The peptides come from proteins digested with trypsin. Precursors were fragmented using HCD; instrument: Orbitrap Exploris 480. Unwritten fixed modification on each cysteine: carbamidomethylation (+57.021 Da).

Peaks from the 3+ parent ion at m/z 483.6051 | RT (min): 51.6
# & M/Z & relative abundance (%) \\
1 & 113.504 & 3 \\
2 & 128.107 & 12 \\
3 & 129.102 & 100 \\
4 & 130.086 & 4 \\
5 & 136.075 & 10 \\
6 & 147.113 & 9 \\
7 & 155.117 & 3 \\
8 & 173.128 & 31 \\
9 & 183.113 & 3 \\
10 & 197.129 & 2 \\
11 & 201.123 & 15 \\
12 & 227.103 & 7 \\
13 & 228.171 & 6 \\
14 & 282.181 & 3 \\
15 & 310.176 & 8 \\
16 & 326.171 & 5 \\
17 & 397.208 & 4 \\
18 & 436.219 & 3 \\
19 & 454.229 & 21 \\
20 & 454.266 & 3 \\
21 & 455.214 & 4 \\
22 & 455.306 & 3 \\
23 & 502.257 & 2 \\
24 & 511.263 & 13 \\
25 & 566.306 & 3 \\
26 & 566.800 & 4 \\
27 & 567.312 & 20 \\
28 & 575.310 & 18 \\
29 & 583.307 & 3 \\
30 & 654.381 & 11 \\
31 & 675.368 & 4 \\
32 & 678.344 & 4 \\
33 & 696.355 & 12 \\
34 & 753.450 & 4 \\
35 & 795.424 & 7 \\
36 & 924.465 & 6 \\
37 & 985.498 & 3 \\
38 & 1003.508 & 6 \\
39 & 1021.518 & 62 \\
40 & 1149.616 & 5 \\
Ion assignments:
| m/z | ion |
|---|---|
| 129.102 | y1-18 |
| 130.086 | y1-17 |
| 136.075 | imm. Y |
| 147.113 | y1 |
| 173.128 | a2 |
| 183.113 | b2-18 |
| 201.123 | b2 |
| 227.103 | int(PE) |
| 228.171 | int(VK) |
| 282.181 | b3-18 |
| 310.176 | y2 |
| 326.171 | int(PEV) |
| 397.208 | y3 |
| 436.219 | y4-18 |
| 454.229 | y4 |
| 454.266 | int(VKPE) |
| 455.214 | int(PEVE) |
| 502.257 | y9-18^2 |
| 511.263 | y9^2 |
| 566.306 | y10-18^2 |
| 566.800 | y10-17^2 |
| 567.312 | y5 |
| 575.310 | y10^2 |
| 654.381 | b6 |
| 675.368 | y12^2 |
| 678.344 | y6-18 |
| 696.355 | y6 |
| 753.450 | b7 |
| 795.424 | y7 |
| 924.465 | y8 |
| 1003.508 | y9-18 |
| 1021.518 | y9 |
| 1149.616 | y10 |
Putative peptide: VTVKPEVELGSYK
P(correct): 0.99
Also possible: n/a
PTMs: none; Chemical formula: C66H109N15O21; Mass error: +0.8 ppm; Backbone bonds with an ion: 12 of 12; Neutral mass: 1447.793 Da